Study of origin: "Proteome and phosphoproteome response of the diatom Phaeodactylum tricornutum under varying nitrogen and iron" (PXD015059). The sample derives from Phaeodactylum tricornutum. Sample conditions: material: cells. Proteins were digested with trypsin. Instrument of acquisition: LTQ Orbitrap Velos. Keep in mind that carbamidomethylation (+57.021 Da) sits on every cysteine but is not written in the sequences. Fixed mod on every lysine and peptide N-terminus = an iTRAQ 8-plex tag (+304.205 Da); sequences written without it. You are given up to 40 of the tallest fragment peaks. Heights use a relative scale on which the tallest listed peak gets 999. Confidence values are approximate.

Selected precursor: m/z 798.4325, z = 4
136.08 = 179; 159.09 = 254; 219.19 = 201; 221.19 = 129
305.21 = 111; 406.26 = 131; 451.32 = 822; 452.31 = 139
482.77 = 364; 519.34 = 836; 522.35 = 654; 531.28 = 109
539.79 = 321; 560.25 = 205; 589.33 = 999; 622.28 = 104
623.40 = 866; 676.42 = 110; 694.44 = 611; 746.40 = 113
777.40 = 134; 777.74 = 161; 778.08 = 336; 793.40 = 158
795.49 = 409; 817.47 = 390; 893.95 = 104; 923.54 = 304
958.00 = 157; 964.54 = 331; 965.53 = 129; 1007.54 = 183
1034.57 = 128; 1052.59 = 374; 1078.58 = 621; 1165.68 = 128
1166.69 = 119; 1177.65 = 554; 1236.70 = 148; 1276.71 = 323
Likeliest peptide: TLPSNFNVVQSGGWYALEQTATAK
Probability: 0.99
Elemental formula: C130[13C]14H224N36[15N]2O43
Explained intensity: 72%
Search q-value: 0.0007
Protein match: Plastid lipid-associated protein/fibrillin conserved domain-containing protein (PHATRDRAFT_33731, B7FTP9)
Protein's organism: Phaeodactylum tricornutum
Precursor neutral mass: 3189.701 Da
Fragment ions:
- 451.32: y1
- 522.35: y2
- 623.40: y3
- 694.44: y4
- 795.49: y5
- 923.54: y6
- 1052.59: y7
- 1165.68: y8
- 1236.70: y9
- 893.95: y14^2
- 958.00: y15^2
- 1007.54: y16^2
- 406.26: b1
- 519.34: b2
- 817.47: b5
- 964.54: b6
- 1078.58: b7
- 1177.65: b8
- 1276.71: b9
- 676.42: y4-H2O
- 1034.57: y7-H2O
- 560.25: internal-PSNFN
- 136.08: imm(Y)
- 159.09: imm(W)
- 305.21: whole tag